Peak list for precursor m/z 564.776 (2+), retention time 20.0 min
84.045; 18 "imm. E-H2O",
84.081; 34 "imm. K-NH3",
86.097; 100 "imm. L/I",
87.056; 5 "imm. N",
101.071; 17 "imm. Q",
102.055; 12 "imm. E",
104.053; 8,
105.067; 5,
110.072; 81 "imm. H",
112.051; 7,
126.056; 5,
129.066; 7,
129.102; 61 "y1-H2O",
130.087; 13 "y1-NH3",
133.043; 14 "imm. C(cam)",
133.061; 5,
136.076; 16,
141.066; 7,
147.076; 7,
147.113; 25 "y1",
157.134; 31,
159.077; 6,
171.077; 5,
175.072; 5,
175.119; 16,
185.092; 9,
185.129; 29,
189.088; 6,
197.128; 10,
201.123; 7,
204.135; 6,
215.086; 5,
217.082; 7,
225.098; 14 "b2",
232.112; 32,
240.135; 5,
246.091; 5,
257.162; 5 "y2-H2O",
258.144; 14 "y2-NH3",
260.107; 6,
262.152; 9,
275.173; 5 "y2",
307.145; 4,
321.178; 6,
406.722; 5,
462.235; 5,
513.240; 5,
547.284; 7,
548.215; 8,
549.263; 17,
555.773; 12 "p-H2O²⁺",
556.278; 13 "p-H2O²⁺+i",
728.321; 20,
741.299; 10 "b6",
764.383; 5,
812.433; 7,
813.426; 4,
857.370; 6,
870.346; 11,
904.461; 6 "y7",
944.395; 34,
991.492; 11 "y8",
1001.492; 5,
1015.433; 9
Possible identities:
1. HSELNC[Carbamidomethyl]LQK (very strong)
Formula: C46H77N15O16S
Calculated mass: 1127.5393 Da
Share of listed intensity explained: 53%
Observed mass: 1127.537 Da
Residues the ladder does not order: E3-C6

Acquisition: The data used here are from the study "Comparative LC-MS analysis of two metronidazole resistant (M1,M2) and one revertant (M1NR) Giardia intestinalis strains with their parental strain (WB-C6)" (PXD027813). The sample originates from Giardia lamblia ATCC 50803. Experimental condition: material: trophozoite cells; medium: TYI-S-33; strain: WB-C6; genotype: parental, metronidazole sensitive. Proteins were cut into peptides with trypsin. Instrument: Q Exactive Plus (fragmentation by HCD).